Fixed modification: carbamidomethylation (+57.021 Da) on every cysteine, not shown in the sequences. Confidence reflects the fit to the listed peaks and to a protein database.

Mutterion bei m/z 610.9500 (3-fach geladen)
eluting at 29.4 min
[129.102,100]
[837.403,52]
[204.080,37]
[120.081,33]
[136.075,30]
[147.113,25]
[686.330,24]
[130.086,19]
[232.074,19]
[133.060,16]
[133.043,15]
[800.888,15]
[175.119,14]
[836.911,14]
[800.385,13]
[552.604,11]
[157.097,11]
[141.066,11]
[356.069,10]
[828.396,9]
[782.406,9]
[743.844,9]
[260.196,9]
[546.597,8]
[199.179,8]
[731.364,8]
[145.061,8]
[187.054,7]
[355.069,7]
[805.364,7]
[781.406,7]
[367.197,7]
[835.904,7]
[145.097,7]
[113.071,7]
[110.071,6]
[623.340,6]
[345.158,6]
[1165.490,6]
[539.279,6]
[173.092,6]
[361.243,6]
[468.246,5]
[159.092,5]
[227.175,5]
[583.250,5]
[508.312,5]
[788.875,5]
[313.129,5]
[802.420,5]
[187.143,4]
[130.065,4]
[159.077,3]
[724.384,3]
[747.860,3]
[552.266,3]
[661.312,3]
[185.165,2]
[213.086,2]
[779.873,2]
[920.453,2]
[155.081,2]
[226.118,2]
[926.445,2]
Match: CALDFRDGEEVATGYK
Assignment confidence: very strong, 99%
PTMs: only the fixed ones
Theoretical neutral mass: 1829.8254 Da
Precursor error: +1.5 ppm
Matched intensity: 52%
Bond coverage: 8 of 15
Species: Homo sapiens
Residues whose order the peaks leave open: F5-V11, G14-Y15
Identified fragments:
m/z 129.102: y1-18
m/z 204.080: a2
m/z 120.081: imm F
m/z 136.075: imm Y
m/z 147.113: y1
m/z 686.330: y12^2
m/z 130.086: y1-17
m/z 232.074: b2
m/z 133.043: a1
m/z 800.888: y14^2 iso1
m/z 800.385: y14^2
m/z 743.844: y13^2
m/z 367.197: y3
m/z 835.904: y15^2
m/z 345.158: b3
m/z 539.279: y5
m/z 468.246: y4

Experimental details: The sample was sourced from Homo sapiens. Sample conditions: material: urine; clinical group: healthy; extract: protein fraction (ultrafiltration retentate, digested); fraction: fraction 6; method: LC-MS/MS, Q Exactive. The fragments were produced by HCD.